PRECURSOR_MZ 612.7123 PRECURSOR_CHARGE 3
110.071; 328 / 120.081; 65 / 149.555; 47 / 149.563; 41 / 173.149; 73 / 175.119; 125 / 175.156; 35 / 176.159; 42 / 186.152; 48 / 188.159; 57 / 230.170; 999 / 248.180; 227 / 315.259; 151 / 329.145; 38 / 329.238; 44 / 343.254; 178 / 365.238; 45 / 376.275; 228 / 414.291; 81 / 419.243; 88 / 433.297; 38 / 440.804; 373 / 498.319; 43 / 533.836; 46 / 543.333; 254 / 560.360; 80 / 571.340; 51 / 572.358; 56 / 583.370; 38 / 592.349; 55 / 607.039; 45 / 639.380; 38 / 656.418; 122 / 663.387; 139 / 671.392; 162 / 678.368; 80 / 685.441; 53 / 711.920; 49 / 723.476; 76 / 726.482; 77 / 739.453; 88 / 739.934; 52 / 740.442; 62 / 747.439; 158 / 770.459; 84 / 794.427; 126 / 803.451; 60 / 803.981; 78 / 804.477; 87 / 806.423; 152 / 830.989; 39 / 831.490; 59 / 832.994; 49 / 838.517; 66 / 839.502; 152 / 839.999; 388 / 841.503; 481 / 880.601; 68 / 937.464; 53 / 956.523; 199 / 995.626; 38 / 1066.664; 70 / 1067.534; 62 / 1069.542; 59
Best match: (tmt)-IAEQVADFK(tmt)K(tmt)
Confidence: very high
Elemental formula: C76[13C]12H145N16[15N]3O22
Precursor mass error: +1.4 ppm
Explained intensity: 51%
Precursor neutral mass: 1835.115 Da
Peak annotations: 120.081: imm(F); 230.170: tag ion; 315.259: a1; 329.145: int. AEQ; 343.254: b1; 376.275: y1; 414.291: b2; 440.804: y3++; 498.319: y4++; 533.836: y5++; 543.333: b3; 583.370: y6++; 607.039: precursor-NH3+++; 671.392: b4; 711.920: y8++; 747.439: y9++; 770.459: b5; 841.503: b6; 880.601: y3; 956.523: b7; 995.626: y4; 1066.664: y5

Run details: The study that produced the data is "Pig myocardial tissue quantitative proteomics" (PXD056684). This one is from Sus scrofa domesticus. The sample: strain: Large White; material: myocardial tissue. Enzyme used for proteolysis: trypsin. Precursors were fragmented using HCD; instrument: Orbitrap Fusion.